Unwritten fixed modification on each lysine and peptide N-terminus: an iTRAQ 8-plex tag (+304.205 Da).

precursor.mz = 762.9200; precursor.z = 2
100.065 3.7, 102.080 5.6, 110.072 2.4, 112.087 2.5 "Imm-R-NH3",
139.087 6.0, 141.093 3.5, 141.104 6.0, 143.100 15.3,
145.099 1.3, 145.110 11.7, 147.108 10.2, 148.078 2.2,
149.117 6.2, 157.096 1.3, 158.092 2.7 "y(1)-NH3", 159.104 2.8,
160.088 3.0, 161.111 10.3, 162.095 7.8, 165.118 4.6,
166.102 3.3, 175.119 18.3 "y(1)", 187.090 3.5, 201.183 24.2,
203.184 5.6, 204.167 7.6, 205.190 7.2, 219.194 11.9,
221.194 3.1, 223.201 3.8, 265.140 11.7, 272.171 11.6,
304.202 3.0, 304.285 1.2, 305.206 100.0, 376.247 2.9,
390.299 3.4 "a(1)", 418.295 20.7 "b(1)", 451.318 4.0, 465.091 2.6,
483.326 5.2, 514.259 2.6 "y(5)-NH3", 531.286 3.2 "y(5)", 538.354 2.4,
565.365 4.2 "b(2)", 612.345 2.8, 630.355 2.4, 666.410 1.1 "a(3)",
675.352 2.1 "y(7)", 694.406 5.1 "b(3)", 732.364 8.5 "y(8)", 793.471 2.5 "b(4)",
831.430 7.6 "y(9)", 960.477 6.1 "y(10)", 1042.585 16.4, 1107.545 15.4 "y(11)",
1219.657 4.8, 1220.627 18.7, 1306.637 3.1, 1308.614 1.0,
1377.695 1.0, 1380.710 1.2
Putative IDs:
1) LFEVGGSPASTR | 99%
Formula: C60[13C]7H109N18[15N]O21; Share of listed intensity explained: 22%; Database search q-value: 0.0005; Observed mass: 1523.825 Da; Order not fixed by the main ion series: G6-S7, P8-T11

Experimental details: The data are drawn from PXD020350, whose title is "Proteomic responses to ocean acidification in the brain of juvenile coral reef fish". The sample material stems from Acanthochromis polyacanthus. Conditions of this sample: material: whole brain; time: juvenile, 5 weeks old; extract: protein, tryptic peptides, SCX fractionated; mixed channels: control and elevated CO2 (short-term, long-term, inter-generational) for sensitive and tolerant parental phenotypes. The enzyme used for digestion was trypsin. Run on Q Exactive HF.